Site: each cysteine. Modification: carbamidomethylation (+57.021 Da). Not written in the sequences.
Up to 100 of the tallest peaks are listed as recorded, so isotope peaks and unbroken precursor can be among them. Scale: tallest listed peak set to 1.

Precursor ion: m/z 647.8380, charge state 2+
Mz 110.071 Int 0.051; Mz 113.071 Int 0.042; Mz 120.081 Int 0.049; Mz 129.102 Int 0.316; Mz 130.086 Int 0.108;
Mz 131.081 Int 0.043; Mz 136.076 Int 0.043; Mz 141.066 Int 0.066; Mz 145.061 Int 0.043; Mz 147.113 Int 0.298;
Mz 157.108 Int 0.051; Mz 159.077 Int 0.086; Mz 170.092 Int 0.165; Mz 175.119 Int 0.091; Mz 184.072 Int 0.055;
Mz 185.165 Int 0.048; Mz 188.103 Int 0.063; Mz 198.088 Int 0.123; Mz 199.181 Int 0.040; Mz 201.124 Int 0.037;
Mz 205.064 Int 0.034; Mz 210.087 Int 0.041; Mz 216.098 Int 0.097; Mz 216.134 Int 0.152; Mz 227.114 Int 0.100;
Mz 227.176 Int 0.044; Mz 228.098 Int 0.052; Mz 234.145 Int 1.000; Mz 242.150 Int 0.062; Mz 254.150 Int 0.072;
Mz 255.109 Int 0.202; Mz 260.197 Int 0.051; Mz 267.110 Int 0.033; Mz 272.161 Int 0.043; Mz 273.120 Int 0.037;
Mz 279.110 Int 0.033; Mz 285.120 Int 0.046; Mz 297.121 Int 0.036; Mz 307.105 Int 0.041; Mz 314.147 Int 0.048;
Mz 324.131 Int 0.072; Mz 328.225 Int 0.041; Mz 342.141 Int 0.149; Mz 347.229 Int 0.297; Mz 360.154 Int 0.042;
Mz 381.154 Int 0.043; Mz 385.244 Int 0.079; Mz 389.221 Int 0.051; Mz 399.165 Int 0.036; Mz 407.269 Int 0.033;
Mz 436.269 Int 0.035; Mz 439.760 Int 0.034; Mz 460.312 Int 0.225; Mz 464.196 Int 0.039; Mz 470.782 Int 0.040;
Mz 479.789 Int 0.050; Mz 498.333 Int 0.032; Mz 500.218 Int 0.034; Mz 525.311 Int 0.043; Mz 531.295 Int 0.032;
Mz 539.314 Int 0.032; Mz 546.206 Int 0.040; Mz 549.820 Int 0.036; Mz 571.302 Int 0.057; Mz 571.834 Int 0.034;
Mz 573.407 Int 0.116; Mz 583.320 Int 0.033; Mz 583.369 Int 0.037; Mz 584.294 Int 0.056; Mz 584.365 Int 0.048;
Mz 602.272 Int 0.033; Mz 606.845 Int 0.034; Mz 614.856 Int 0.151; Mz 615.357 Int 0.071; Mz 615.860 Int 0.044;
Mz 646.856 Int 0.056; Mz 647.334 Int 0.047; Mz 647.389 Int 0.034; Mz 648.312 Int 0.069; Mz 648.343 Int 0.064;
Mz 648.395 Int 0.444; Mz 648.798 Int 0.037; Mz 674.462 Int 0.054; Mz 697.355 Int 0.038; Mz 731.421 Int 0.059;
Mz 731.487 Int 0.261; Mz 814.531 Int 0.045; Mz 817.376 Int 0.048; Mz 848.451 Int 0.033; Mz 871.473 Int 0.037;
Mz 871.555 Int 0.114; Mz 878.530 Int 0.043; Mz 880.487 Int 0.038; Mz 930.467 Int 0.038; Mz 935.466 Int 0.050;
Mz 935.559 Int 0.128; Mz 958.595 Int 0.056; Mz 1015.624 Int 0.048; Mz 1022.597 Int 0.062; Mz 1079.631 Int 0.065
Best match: GGTGSGM(ox)GTLLLSK 50% / GGTGSGM(ox)GTLLISK 50%
Explained peaks for the leading candidate:
y1 147.11
y2 234.15
y3 347.23
y4 460.31
y8 2+ 439.76
b3 216.10
b4 273.12
b5 360.15
y1-H2O 129.10
y1-NH3 130.09
y2-H2O 216.13
b3-H2O 198.09
b4-H2O 255.11
b5-H2O 342.14
b6-H2O 399.17
a3 188.10
internal GT-CO 131.08
internal GT-H2O 141.07
internal GS 145.06
internal GT 159.08
internal LL-CO 199.18
internal LS 201.12
internal GM(ox) 205.06
internal LL 227.18
internal GTL-H2O 254.15
internal GTL 272.16
internal TLL 328.23
internal GTLL 385.24

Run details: Taxonomy: Homo sapiens. Experimental condition: clinical group: histologically normal; time: adult; material: frontal cortex; extract: basic reversed-phase peptide fractionation; method: basic reversed-phase fractionation, LTQ Orbitrap Elite; fraction: 14. Frag. method: HCD.